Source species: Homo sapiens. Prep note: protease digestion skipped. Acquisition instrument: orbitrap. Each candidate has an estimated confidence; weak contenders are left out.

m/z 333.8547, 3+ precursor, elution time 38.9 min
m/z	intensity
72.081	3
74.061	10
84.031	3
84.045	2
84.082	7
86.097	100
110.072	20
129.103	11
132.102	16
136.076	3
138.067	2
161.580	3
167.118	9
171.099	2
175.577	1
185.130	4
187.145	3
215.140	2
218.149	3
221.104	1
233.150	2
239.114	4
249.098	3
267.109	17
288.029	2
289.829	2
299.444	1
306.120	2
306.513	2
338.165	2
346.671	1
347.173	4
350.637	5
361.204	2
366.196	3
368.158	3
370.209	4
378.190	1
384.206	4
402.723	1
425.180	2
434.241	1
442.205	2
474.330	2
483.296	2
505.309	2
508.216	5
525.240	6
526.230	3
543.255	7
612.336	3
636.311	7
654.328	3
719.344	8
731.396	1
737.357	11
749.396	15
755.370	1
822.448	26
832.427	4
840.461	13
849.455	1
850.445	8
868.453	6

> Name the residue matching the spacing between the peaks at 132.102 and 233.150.
Gap 101.048: threonine (T), residue mass 101.048.

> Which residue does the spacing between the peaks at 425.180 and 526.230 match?
The spacing of 101.050 matches threonine (T), whose residue mass is 101.048.

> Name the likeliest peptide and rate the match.
HETGTKITI - almost certain, 99%

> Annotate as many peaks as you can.
74.061 imm. T, 84.045 imm. E-18, 84.082 imm. K-17, 86.097 imm. L/I, 110.072 imm. H, 132.102 y1, 175.577 b3-18(2+), 215.140 y2-18, 233.150 y2, 239.114 a2, 249.098 b2-18, 267.109 b2, 368.158 b3, 384.206 b7(2+), 425.180 b4, 474.330 y4, 508.216 b5-18, 526.230 b5, 636.311 b6-18, 654.328 b6, 749.396 b7-18, 840.461 a8, 850.445 b8-18, 868.453 b8

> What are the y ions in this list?
y1, y2 and y4.

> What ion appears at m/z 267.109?
Peak at m/z 267.109, assigned b2: the first 2 residues (HE), charge 1+.